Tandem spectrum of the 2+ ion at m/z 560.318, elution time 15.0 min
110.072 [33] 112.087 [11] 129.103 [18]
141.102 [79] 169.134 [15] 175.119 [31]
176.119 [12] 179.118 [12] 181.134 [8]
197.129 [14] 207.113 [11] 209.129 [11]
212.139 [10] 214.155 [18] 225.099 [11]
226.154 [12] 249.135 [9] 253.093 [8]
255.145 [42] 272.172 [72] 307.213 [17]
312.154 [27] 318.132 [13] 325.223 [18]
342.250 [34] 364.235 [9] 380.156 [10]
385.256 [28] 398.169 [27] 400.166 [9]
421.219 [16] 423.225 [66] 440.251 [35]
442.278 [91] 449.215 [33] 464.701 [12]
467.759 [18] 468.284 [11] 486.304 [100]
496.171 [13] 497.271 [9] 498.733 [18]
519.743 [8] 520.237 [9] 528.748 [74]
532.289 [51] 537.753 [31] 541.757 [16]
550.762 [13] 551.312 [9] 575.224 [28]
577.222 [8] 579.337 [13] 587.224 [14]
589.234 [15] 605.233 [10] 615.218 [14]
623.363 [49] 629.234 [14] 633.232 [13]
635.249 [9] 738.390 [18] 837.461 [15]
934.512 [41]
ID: [Carbamidomethyl]-KPVDHTLPR, 55% / K[Carbamidomethyl]PVDHTLPR, 35%
Positional isomers that this scan does not fully resolve.
Fragment matches (top candidate):
immonium H	110.072
immonium R-NH3	112.087
y(1)	175.119
y(2)-NH3	255.145
y(2)	272.172
internal-PVD	312.154
b(3)-H2O	364.235
y(3)	385.256
internal-PVDH	449.215
y(8)++	467.759
y(4)	486.304
b(4)	497.271
precursor-H2O++	551.312
y(5)	623.363
y(6)	738.390
y(7)	837.461
y(8)	934.512

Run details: The sample material stems from Arabidopsis thaliana. Experimental condition: material: immunoprecipitated protein; extract: immunoprecipitation, tryptic digest. Protein digestion was performed with trypsin. Spectra were recorded on Q Exactive HF using HCD fragmentation.